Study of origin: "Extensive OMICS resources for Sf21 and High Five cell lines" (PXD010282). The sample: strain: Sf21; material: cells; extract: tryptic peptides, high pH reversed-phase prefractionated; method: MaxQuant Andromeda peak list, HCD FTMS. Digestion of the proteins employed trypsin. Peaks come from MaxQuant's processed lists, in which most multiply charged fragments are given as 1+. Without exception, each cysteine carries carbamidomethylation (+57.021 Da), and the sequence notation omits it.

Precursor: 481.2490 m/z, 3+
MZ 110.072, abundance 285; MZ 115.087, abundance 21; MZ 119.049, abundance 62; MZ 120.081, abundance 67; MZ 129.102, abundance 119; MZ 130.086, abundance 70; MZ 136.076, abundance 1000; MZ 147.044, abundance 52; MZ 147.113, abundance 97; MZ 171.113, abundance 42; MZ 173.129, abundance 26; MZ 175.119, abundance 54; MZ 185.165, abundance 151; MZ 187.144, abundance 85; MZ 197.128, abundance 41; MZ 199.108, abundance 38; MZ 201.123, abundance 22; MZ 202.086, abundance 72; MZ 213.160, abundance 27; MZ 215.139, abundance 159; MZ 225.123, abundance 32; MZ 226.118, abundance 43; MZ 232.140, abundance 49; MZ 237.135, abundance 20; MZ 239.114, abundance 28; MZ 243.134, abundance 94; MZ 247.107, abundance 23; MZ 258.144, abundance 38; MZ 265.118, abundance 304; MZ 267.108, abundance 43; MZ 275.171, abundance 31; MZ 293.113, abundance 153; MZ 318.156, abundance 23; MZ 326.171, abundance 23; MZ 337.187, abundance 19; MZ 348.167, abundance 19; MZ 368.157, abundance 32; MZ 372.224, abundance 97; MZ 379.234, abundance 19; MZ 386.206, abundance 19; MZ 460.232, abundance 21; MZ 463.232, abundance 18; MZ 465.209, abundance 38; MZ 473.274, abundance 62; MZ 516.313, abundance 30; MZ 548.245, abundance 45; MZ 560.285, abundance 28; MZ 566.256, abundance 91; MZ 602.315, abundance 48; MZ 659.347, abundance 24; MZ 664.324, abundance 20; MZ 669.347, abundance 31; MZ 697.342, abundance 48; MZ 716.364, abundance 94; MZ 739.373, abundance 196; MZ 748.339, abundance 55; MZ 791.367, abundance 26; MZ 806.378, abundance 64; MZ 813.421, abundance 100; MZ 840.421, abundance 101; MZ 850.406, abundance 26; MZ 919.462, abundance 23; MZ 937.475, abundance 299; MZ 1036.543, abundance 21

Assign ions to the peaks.
m/z 147.113: y1
m/z 275.171: y2
m/z 372.224: y3
m/z 473.274: y4
m/z 739.373: y6
m/z 937.475: y8
m/z 1036.543: y9
m/z 293.113: b2
m/z 602.315: b5
m/z 840.421: b7
m/z 129.102: y1-18
m/z 130.086: y1-17
m/z 258.144: y2-17
m/z 919.462: y8-18
m/z 460.232: y8-18^2+
m/z 265.118: a2
m/z 171.113: int PT-28
m/z 185.165: int LV-28
m/z 197.128: int VP
m/z 199.108: int PT
m/z 213.160: int LV
m/z 215.139: int EL-28
m/z 225.123: int EL-18
m/z 226.118: int PQ
m/z 239.114: int TH
m/z 243.134: int EL
m/z 267.108: int HE
m/z 368.157: int THE
m/z 465.209: int PTHE
m/z 566.256: int PTHET
m/z 110.072: imm(H)
m/z 136.076: imm(Y)

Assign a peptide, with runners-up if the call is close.
YELVPTHETPQK
Confidence in the match: 99%
Next best: none in contention

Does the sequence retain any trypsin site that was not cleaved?
No.

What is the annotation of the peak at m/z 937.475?
At m/z 937.475 the ion is y8, which denotes the last 8 residues (PTHETPQK), charge 1+.

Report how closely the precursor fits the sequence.
The deviation from the calculated m/z of 481.2489 is +0.2 ppm.

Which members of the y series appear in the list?
y1, y2, y3, y4, y6, y8 and y9.